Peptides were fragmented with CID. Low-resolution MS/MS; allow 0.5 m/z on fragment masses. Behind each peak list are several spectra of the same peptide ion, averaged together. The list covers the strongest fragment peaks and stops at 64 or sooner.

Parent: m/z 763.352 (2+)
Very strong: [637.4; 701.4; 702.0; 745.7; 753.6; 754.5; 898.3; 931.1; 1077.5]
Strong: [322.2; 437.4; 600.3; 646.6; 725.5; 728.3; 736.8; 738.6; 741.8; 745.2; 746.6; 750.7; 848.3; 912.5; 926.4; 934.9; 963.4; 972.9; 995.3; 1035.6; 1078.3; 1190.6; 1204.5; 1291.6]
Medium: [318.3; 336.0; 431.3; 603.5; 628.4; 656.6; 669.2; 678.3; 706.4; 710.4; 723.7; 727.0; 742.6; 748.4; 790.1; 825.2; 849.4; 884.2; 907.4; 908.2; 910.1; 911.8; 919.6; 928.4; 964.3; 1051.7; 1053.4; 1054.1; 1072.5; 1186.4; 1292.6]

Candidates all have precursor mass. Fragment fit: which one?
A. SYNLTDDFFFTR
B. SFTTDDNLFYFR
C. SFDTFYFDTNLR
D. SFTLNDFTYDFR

Answer: D
The b and y ions that match come to 0 for A, 8 for B, 4 for C and 15 for D.

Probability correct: 99%
Peak labels: 322.2 (y2); 600.3 (y4); 701.4 (y5); 848.3 (y6); 963.4 (y7); 1077.5 (y8); 1190.6 (y9); 1291.6 (y10); 646.6 (y10++); 678.3 (b6); 926.4 (b8); 1204.5 (b10); 431.3 (b4-H2O); 1072.5 (b9-NH3); 754.5 (parent-H2O++); 849.4 (y6 isotope); 964.3 (y7 isotope); 1078.3 (y8 isotope); 1292.6 (y10 isotope)